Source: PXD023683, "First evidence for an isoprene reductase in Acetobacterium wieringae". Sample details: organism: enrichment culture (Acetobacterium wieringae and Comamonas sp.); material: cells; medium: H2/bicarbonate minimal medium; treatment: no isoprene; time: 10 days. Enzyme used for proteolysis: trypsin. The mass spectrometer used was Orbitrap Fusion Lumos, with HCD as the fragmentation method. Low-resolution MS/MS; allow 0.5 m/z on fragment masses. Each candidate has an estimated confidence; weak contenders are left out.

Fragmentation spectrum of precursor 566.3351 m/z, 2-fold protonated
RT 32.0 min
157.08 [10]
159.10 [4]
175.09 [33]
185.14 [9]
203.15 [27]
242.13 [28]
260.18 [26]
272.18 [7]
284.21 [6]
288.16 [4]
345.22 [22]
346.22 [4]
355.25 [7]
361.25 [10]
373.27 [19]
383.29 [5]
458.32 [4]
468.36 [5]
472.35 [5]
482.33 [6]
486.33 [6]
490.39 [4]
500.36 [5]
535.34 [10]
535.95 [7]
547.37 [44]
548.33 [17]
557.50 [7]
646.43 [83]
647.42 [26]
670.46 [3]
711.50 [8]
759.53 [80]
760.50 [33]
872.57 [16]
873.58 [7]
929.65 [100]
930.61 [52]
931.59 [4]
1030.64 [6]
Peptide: TTGLIVGETIK [99%]
Elemental formula: C50H90N12O17
Theoretical neutral mass: 1130.6547 Da
Intensity explained: 88%
Peak labels:
mz,ion
175.09,a(2)
185.14,b(2)-H2O
203.15,b(2)
242.13,b(3)-H2O
260.18,b(3) or y(2)
345.22,a(4)
355.25,b(4)-H2O
361.25,y(3)
373.27,b(4)
458.32,a(5)
468.36,b(5)-H2O
472.35,y(4)-H2O
486.33,b(5)
490.39,y(4)
547.37,y(5)
548.33,y(5)+i
646.43,y(6)
647.42,y(6)+i
759.53,y(7)
760.50,y(7)+i
872.57,y(8)
873.58,y(8)+i
929.65,y(9)
930.61,y(9)+i
1030.64,y(10)